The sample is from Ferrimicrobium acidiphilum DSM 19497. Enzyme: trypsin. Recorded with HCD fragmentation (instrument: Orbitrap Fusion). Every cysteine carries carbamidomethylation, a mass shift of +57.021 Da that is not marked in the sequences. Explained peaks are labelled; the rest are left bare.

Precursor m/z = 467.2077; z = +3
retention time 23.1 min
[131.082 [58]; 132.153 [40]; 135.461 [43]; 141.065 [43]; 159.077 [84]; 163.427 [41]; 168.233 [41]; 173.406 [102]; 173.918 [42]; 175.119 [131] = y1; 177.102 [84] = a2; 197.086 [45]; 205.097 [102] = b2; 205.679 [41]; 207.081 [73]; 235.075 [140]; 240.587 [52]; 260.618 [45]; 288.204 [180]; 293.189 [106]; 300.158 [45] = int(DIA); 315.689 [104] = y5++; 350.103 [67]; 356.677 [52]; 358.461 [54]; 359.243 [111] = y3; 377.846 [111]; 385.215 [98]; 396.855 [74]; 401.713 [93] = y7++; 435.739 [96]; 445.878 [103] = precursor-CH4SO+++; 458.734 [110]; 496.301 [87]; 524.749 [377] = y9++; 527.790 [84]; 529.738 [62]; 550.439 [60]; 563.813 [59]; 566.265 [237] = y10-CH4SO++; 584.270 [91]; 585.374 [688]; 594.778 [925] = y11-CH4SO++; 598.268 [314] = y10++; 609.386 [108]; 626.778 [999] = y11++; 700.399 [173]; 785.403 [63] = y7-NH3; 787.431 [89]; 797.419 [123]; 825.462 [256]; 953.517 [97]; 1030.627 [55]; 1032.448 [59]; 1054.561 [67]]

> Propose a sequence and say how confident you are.
FGM(ox)DMGDRDIAR (prob. 0.95)
Looks chimeric with: M(ox)SDPSLIR/2 at m/z 467.74, with b2 235.08, y2 288.20, b3 350.10, y5 585.37, y6 700.40, y7 787.43